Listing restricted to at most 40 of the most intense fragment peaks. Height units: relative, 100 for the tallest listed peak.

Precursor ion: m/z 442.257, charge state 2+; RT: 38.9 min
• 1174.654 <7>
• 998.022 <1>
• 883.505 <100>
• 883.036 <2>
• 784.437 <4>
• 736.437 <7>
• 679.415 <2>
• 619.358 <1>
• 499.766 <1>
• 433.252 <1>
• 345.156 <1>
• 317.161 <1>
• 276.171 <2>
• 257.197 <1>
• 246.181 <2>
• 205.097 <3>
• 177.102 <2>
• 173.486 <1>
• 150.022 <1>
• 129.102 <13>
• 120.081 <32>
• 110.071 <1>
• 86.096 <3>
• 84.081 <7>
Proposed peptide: FGGTFKKV
Estimated probability: 90%
Mods: none
Theoretical neutral mass: 882.4963 Da
Cleavages seen: 3 of 7
Organism: Homo sapiens
Observed mass: 882.499 Da
Order not shown by the fragments: G3-K6, K7-V8
Marked peaks: 84.081 imm K-NH3, 120.081 imm F, 177.102 a2, 205.097 b2, 246.181 y2, 345.156 b4-H2O, 433.252 p-H2O^2, 679.415 y6, 736.437 y7, 883.505 p

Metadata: Taxonomy: Homo sapiens. Conditions of this sample: run type: fraction series; strain: SK-N-MC expressing HLA-A*02:01; material: cells; health: Ewing sarcoma; treatment: untreated; extract: HLA class I peptides (bb7.2 immunoprecipitation); fraction: 7. There was no protease digestion in this experiment. Acquired on Orbitrap Fusion.